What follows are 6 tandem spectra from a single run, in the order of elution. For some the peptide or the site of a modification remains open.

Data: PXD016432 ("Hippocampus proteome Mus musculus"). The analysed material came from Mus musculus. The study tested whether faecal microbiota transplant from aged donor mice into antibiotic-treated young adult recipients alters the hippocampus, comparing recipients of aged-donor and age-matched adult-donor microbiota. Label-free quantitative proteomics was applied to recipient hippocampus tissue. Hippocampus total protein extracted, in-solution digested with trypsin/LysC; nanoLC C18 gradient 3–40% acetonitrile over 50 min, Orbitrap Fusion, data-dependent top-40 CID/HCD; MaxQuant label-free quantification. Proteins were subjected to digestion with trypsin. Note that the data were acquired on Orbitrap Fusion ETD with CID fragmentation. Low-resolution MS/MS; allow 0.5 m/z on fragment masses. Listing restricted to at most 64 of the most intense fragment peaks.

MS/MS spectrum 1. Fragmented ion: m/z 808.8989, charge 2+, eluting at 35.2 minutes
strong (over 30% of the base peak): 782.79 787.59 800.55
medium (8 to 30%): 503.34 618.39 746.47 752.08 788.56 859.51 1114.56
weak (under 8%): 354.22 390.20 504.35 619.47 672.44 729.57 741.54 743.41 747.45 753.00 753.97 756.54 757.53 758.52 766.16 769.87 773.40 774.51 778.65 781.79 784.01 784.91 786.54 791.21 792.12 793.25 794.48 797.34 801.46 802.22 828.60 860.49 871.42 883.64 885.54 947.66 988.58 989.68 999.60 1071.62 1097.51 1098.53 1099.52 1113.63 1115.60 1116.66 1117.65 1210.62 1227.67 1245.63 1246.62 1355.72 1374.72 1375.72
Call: [Carbamyl]-AKEEQELQDIQSR
Conf.: 0.85
Chemical formula: C65H109N21O27
Monoisotopic mass: 1615.7802 Da
Precursor error: +1.9 ppm
Neutral mass: 1615.783 Da
Assignments:
y12++	752.08
y4	503.34
y5	618.39
y7	859.51
b9	1114.56
y6	746.47
y9	1116.66
y10	1245.63
y8	988.58
y3	390.20
y11	1374.72
b9-NH3	1097.51
y10 13C	1246.62
y9 13C	1117.65
y6 13C	747.45
y8 13C	989.68
y7 13C	860.49
b9 13C	1115.60
y9-NH3	1099.52
y11 13C	1375.72
b3-H2O	354.22
y4 13C	504.35
b11	1355.72
b8	999.60
b10-NH3	1210.62
y5 13C	619.47

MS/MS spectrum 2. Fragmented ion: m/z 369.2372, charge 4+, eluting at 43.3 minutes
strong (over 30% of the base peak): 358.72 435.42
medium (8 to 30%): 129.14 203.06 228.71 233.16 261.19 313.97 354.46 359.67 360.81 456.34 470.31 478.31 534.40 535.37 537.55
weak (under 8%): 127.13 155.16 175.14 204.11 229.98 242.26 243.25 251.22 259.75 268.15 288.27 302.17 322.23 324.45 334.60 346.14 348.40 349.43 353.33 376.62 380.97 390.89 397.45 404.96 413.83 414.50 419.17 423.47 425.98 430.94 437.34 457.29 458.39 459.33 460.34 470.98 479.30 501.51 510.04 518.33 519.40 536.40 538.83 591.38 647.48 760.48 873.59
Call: [Carbamyl]-KLIHLEIKPAIR
Conf.: 0.60
Not ruled out: K[Carbamyl]LIHLEIKPAIR - 0.05
Neutral mass: 1472.920 Da
Assignments for the first candidate:
y11+++	435.42
y4++	228.71
y4	456.34
y8+++	313.97
y8++	470.31
y6+++	233.16
y1	175.14
y6++	349.43
b4-NH3	518.33
y4 13C	457.29
y7++	413.83
y9++	538.83
y2	288.27
b4-NH3 13C	519.40

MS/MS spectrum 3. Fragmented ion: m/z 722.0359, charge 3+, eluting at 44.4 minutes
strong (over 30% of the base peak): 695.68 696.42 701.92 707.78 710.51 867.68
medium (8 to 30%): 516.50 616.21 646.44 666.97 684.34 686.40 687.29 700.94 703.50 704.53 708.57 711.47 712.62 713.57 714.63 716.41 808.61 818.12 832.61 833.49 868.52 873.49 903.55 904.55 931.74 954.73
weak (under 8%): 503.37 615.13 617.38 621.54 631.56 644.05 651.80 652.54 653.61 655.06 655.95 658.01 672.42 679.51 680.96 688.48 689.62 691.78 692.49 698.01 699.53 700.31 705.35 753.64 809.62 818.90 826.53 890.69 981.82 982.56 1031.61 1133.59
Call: [Carbamyl]-ASTKVEVDMEKAESLQVTR
Conf.: 0.75
Neutral mass: 2163.086 Da
Assignments:
y15++	867.68
y6	703.50
y8	903.55
y11++	646.44
precursor-H2O+++	716.41
y7	832.61
y14++	818.12
y18+++	684.34
y6-NH3	686.40
y8 13C	904.55
y7 13C	833.49
y16++	931.74
y9++	516.50
b12++	666.97
b8	873.49
y13++	753.64
y4	503.37
b10	1133.59
y9	1031.61

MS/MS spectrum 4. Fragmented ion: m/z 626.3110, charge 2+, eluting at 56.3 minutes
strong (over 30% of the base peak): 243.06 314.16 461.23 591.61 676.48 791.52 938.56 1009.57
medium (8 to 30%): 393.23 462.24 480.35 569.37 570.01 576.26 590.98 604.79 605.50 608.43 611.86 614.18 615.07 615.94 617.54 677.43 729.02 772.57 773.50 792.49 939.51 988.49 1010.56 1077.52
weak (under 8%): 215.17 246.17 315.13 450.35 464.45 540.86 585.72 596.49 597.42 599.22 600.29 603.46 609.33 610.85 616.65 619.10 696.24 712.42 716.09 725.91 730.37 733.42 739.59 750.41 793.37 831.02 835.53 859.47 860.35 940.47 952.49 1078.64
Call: [Carbamyl]-AGAAFDPVSFAR
Conf.: 0.90
Chemical formula: C56H82N16O17
Monoisotopic mass: 1250.6044 Da
Precursor error: +2.4 ppm
Neutral mass: 1250.607 Da
Assignments:
y8	938.56
y7	791.52
b4	314.16
y9	1009.57
b3	243.06
y6	676.48
b5	461.23
y8 13C	939.51
y11++	569.37
precursor-H2O++	617.54
y7 13C	792.49
b6	576.26
y4	480.35
y9 13C	1010.56
b11	1077.52
b5 13C	462.24
y3	393.23
b10-H2O	988.49
y6 13C	677.43
b9	859.47
y2	246.17
a3	215.17
y10++	540.86
b11 13C	1078.64
b9 13C	860.35

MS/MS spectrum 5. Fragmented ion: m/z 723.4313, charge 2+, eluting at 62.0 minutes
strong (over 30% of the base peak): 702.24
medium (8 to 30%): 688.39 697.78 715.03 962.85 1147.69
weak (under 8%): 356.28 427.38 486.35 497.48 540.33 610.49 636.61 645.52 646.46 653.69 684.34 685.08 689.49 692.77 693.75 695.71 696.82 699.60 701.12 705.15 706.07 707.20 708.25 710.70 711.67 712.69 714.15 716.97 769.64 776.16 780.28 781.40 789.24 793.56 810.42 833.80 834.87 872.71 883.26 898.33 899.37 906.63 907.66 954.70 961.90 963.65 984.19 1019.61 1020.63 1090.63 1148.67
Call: [Carbamidomethyl]-LKGAILTTMLATR
Conf.: 0.70
Neutral mass: 1444.848 Da
Assignments:
y11	1147.69
y8	906.63
y9	1019.61
y7	793.56
b5	540.33
y11 13C	1148.67
y8 13C	907.66
y9 13C	1020.63

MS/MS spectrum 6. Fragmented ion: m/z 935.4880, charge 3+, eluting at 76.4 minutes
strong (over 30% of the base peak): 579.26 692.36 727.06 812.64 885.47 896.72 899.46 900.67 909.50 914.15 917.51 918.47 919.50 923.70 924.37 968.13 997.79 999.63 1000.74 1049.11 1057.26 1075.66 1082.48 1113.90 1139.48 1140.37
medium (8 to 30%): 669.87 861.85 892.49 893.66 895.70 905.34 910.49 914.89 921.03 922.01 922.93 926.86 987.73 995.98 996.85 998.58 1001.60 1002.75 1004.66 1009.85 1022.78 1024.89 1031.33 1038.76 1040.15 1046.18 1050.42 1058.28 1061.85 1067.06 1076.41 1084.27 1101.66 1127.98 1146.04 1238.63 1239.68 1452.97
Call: [Carbamyl]-LGKSEVELVQLVIDGVNYLIDC[Carbamidomethyl]ER
Conf.: 0.65
Neutral mass: 2803.442 Da
Assignments:
b20++	1113.90
y4	579.26
b18++	1000.74
b19++	1057.26
y8	1082.48
b17++	919.50
y5	692.36
b8	899.46
b15++	812.64
b16++	861.85
b12++	669.87
b11	1239.68
y10	1238.63